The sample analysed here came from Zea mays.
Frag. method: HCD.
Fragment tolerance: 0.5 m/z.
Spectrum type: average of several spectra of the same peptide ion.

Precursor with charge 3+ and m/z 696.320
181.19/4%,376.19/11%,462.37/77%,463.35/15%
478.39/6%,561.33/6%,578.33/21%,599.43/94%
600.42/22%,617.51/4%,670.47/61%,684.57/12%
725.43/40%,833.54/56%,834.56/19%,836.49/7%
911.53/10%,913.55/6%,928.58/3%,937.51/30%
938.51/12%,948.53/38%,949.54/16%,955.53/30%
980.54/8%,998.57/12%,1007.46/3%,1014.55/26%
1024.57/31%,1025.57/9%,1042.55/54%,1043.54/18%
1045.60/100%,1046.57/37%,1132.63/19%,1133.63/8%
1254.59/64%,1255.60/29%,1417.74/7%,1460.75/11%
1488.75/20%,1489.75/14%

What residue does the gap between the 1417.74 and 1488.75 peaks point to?
A difference of 71.01 is observed; it matches alanine (A), residue mass 71.04.

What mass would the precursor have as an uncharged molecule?
Mass (neutral) 2085.938 Da, computed as (m/z − 1.00728) × 3.

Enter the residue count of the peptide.
A total of 17 residues.

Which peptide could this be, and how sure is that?
  EREYFETSPDYAHLSSR, probability 99%

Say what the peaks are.
462.37 (y4), 463.35 (y4 13C), 478.39 (b7++), 578.33 (b4), 599.43 (y5), 600.42 (y5 13C), 617.51 (y11++), 670.47 (y6), 725.43 (b5), 833.54 (y7), 834.56 (y7 13C), 836.49 (b6-H2O), 913.55 (b15++), 937.51 (b7-H2O), 948.53 (y8), 949.54 (y8 13C), 955.53 (b7), 1014.55 (a8), 1024.57 (b8-H2O), 1025.57 (b8-H2O 13C), 1042.55 (b8), 1043.54 (b8 13C), 1045.60 (y9), 1046.57 (y9 13C), 1132.63 (y10), 1133.63 (y10 13C), 1254.59 (b10), 1255.60 (b10 13C), 1417.74 (b11), 1460.75 (a12), 1488.75 (b12), 1489.75 (b12 13C)

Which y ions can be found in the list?
y4, y5, y6, y7, y8, y9, y10 and y11.